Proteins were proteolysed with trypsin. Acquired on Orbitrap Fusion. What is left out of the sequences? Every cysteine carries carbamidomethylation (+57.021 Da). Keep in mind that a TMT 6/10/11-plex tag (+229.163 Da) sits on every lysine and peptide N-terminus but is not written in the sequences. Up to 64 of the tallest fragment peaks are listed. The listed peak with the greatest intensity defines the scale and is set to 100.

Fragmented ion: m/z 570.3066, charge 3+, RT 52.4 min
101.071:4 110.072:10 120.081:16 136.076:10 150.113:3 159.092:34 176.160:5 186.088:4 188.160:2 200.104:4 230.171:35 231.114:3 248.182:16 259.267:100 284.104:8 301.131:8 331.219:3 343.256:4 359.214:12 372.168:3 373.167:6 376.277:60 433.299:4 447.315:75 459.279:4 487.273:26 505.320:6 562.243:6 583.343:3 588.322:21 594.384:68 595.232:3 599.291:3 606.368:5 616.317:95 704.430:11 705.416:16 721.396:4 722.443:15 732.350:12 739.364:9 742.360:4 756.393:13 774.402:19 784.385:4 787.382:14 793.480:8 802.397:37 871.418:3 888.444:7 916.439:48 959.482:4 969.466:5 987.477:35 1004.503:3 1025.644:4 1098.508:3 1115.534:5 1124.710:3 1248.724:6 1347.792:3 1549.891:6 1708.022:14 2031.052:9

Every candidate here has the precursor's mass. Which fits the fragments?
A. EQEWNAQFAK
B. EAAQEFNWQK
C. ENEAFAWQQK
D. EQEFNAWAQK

EQEWNAQFAK, choice A.

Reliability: 99%
Ion assignments: imm Q 101.071; imm F 120.081; imm W 159.092; int. NA 186.088; int. AQ 200.104; whole tag 230.171; int. WN 301.131; a1 331.219; b1 359.214; int. WNA 372.168; y1 376.277; y2 447.315; a2 459.279; b2 487.273; a3 588.322; y3 594.384; b3-NH3 599.291; b3 616.317; y4-H2O 704.430; y4-NH3 705.416; y4 722.443; a4 774.402; b4-H2O 784.385; y5 793.480; b4 802.397; a5 888.444; b5 916.439; a6 959.482; b6-H2O 969.466; b6 987.477; b7-NH3 1098.508; b7 1115.534